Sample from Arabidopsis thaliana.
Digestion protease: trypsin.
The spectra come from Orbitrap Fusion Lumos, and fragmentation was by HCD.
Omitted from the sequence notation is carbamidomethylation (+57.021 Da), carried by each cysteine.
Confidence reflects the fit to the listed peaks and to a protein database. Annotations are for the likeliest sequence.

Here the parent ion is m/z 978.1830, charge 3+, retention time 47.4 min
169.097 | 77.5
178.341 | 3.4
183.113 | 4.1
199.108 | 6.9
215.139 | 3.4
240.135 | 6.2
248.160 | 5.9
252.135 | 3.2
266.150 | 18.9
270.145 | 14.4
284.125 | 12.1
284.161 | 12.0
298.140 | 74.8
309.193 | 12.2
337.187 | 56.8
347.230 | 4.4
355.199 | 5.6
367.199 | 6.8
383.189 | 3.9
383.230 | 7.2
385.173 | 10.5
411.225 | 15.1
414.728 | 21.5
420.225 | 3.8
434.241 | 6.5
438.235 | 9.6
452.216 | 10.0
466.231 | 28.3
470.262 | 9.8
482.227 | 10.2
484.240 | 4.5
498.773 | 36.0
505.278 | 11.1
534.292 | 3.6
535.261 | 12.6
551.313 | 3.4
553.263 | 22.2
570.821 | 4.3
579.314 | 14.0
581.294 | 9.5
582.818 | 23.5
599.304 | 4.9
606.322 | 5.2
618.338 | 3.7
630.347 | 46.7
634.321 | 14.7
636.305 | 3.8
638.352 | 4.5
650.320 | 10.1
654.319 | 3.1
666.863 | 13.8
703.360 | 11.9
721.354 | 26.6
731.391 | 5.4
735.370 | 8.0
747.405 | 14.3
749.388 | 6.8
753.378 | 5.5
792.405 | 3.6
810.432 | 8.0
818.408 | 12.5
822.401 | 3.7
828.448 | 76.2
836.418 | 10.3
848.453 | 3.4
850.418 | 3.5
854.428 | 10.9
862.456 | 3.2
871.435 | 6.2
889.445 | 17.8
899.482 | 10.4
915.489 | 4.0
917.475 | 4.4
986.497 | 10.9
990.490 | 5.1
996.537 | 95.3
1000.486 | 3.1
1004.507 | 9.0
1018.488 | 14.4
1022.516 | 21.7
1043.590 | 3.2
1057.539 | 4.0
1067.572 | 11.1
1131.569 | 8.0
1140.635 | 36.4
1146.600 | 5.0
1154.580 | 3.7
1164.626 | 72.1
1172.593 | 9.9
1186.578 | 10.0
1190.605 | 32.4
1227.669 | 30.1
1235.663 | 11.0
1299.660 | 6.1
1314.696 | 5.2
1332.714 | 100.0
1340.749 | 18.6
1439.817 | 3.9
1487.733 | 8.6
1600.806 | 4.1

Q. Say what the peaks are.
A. int. PA 169.097, b2-18 183.113, int. TP 199.108, int. APA 240.135, y2 248.160, int. TPA-18 252.135, int. PAP 266.150, int. TPA 270.145, int. PAD 284.125, b3-18 284.161, int. PAE 298.140, int. PAPA 337.187, y3 347.230, int. TPAP 367.199, int. PADT 385.173, int. PAEI 411.225, y8^2 414.728, int. PAPAP 434.241, int. PAPAD 452.216, int. PAPAE 466.231, b5 470.262, int. PADTP 482.227, int. PADVT 484.240, y10^2 498.773, int. PAPAPA 505.278, y11^2 534.292, int. PAPADT 553.263, int. PAPAEI 579.314, int. PTPADV 581.294, y12^2 582.818, y13^2 618.338, y6 630.347, b7 638.352, y14^2 666.863, y7 731.391, b8-18 735.370, b8 753.378, y8-18 810.432, y8 828.448, b9-18 836.418, b9 854.428, y9 899.482, y10 996.537, b11-18 1004.507, b11 1022.516, y11 1067.572, y12 1164.626, b13-18 1172.593, b13 1190.605, y13 1235.663, y14-18 1314.696, y14 1332.714, b16 1487.733

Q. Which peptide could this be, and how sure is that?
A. VTTPAPADTPAPAPAEIPAPAPAPTPADVTK (very strong)